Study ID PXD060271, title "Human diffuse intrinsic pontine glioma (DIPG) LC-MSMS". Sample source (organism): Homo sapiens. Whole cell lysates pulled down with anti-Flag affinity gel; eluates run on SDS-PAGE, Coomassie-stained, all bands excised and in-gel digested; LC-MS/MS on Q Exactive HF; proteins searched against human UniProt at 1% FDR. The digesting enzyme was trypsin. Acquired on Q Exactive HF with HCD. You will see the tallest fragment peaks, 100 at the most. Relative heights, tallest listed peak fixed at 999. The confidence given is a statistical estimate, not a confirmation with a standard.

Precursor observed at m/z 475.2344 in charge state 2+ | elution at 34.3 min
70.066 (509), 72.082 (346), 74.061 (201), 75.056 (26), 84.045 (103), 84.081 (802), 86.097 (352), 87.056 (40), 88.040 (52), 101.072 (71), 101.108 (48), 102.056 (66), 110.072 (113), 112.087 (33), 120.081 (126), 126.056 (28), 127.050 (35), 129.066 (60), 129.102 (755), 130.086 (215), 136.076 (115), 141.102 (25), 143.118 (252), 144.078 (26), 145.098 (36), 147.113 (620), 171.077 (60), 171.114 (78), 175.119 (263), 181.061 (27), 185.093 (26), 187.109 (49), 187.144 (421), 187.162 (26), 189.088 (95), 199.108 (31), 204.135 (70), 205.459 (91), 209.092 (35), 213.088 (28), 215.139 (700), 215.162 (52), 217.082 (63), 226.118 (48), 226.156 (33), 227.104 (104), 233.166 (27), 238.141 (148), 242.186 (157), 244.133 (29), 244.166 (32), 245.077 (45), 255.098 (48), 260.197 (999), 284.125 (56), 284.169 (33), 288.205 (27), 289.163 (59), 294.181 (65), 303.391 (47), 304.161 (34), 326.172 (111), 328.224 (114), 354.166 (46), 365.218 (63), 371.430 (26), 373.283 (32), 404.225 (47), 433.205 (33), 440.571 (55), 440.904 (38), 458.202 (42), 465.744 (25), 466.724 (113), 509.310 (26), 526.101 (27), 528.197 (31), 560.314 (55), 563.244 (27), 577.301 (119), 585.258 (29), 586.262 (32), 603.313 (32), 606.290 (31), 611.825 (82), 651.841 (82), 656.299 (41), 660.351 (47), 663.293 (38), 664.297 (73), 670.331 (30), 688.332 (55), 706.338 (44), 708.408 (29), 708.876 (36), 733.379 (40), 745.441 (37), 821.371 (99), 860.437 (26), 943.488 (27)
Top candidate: KDEPDAFK
Estimated confidence: 0.99
PTMs: none | Elemental formula: C42H64N10O15 | Theoretical neutral mass: 948.4553 Da | Error: -1.1 ppm | Cleavages seen: 6 of 7 | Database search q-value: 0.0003 | Order not shown by the fragments: P4-D5
Annotated peaks:
Imm-P 70.066
Imm-E-H2O 84.045
Imm-K-NH3 84.081
Imm-D 88.040
a1 101.108
Imm-E 102.056
Imm-F 120.081
y1-H2O 129.102
y1-NH3 130.086
y1 147.113
b2-H2O 226.118
b2-NH3 227.104
b2 244.133
b5-H2O²⁺ 284.125
y2 294.181
y3 365.218
p-NH3²⁺ 466.724
y5 577.301
b5 585.258
b6 656.299
y6-H2O 688.332
y6 706.338
y7 821.371